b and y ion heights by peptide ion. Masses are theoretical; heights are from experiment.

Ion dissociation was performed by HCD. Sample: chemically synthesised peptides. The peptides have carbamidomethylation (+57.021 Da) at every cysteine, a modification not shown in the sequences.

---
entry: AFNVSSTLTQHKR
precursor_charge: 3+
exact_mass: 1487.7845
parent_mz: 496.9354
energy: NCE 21
m_z: [219.113, 333.156, 432.224, 485.775, 529.291, 578.825, 635.847, 709.381]
rel_int: [17, 8, 4, 6, 40, 22, 100, 5]
ion: ["b2", "b3", "b4", "y8(2+)", "y9(2+)", "y10(2+)", "y11(2+)", "y12(2+)"]

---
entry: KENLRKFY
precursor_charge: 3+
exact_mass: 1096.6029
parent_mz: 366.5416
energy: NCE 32
m_z: [182.081, 258.145, 307.176, 321.190, 329.150, 363.719, 385.238, 420.740, 457.245, 458.772, 485.272, 613.346, 641.373, 726.430, 769.468, 840.473]
rel_int: [100, 2, 2, 15, 19, 8, 14, 28, 6, 5, 71, 10, 48, 11, 1, 6]
ion: ["y1", "b2", "y4(2+)", "b5(2+)", "y2", "y5(2+)", "b6(2+)", "y6(2+)", "y3", "b7(2+)", "b4", "y4", "b5", "y5", "b6", "y6"]

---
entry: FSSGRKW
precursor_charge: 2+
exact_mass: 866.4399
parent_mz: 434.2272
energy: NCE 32
m_z: [205.097, 235.108, 317.177, 333.192, 360.693, 489.293, 546.315, 633.347, 663.357, 720.379]
rel_int: [7, 8, 11, 6, 21, 2, 15, 81, 6, 100]
ion: ["y1", "b2", "y5(2+)", "y2", "y6(2+)", "y3", "y4", "y5", "b6", "y6"]

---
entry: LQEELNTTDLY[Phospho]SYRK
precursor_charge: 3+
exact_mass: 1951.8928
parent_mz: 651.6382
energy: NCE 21
m_z: [242.150, 371.193, 455.215, 500.235, 563.252, 613.776, 670.798, 727.340, 791.861, 796.339, 856.382, 920.412]
rel_int: [29, 4, 2, 1, 1, 1, 5, 8, 14, 1, 100, 4]
ion: ["b2", "b3", "y6(2+)", "b4", "y8(2+)", "y9(2+)", "y10(2+)", "y11(2+)", "y12(2+)", "y5", "y13(2+)", "y14(2+)"]

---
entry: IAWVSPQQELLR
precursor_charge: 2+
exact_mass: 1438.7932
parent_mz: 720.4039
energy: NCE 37
m_z: [175.119, 185.128, 288.203, 371.208, 401.287, 442.253, 470.276, 485.769, 530.330, 658.388, 786.447, 883.500, 970.532, 1069.600, 1255.679, 1326.716]
rel_int: [17, 11, 4, 20, 7, 10, 3, 2, 4, 9, 6, 73, 100, 43, 10, 4]
ion: ["y1", "b2", "y2", "b3", "y3", "y7(2+)", "b4", "y8(2+)", "y4", "y5", "y6", "y7", "y8", "y9", "y10", "y11"]

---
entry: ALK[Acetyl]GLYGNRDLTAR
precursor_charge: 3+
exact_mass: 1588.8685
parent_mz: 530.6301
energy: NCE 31
m_z: [175.119, 185.128, 355.234, 451.744, 460.288, 533.275, 575.315, 589.817, 618.328, 703.381, 759.923]
rel_int: [3, 5, 6, 5, 5, 12, 1, 9, 100, 80, 3]
ion: ["y1", "b2", "b3", "y8(2+)", "y4", "y9(2+)", "y5", "y10(2+)", "y11(2+)", "y12(2+)", "y13(2+)"]

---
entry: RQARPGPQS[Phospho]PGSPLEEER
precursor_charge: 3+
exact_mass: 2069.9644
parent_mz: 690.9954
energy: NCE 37
m_z: [175.119, 256.656, 285.167, 304.162, 333.693, 356.204, 382.220, 386.695, 433.204, 446.249, 507.249, 512.305, 562.247, 675.331, 755.370, 772.384, 859.416, 916.437, 948.934, 1013.490]
rel_int: [45, 7, 4, 44, 6, 7, 15, 4, 11, 19, 4, 6, 5, 4, 6, 31, 13, 13, 4, 100]
ion: ["y1", "b4(2+)", "b2", "y2", "b6(2+)", "b3", "b7(2+)", "y6(2+)", "y3", "b8(2+)", "y9(2+)", "b4", "y4", "y5", "b14(2+)", "y6", "y7", "y8", "b17(2+)", "y9"]

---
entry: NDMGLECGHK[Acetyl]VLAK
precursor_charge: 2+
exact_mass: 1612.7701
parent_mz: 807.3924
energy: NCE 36
m_z: [147.113, 218.150, 230.077, 331.234, 361.118, 418.139, 430.302, 477.763, 600.408, 627.337, 692.857, 737.467, 794.488, 954.519, 1014.377, 1083.562, 1184.482, 1196.646, 1253.667, 1283.551, 1384.708]
rel_int: [32, 38, 100, 21, 33, 23, 15, 9, 24, 11, 5, 14, 21, 28, 11, 28, 11, 12, 24, 4, 9]
ion: ["y1", "y2", "b2", "y3", "b3", "b4", "y4", "y8(2+)", "y5", "y11(2+)", "y12(2+)", "y6", "y7", "y8", "b9", "y9", "b10", "y10", "y11", "b11", "y12"]